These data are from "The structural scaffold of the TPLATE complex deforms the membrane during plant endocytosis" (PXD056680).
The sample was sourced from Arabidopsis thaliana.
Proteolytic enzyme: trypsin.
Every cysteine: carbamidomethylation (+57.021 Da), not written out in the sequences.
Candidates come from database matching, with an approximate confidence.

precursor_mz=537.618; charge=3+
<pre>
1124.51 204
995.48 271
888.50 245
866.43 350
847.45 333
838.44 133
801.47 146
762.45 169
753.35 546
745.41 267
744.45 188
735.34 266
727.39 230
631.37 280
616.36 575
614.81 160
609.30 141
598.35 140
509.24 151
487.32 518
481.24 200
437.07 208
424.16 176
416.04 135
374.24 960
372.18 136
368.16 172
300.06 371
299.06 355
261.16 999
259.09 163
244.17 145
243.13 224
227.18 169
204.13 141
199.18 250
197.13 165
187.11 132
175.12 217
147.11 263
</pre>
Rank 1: TEHIQSGLEELIKN (prob. 99%)
Precursor neutral mass: 1609.832 Da
Termini: one end was not made by the enzyme
Stretches of unproven order: T1-H3, S6-G7, K13-N14
Annotation: 261.16 (y2 +KN), 374.24 (y3 +I), 487.32 (y4 +L), 244.17 (y4²⁺), 616.36 (y5 +E), 745.41 (y6 +E), 368.16 (b3 +TEH), 481.24 (b4 +I), 609.30 (b5 +Q), 753.35 (b7 +SG), 866.43 (b8 +L), 995.48 (b9 +E), 1124.51 (b10 +E), 598.35 (y5-H2O), 727.39 (y6-H2O), 735.34 (b7-H2O), 838.44 (a8), 199.18 (int. LI-CO), 227.18 (int. LI), 243.13 (int. LE), 259.09 (int. EE), 372.18 (int. LEE)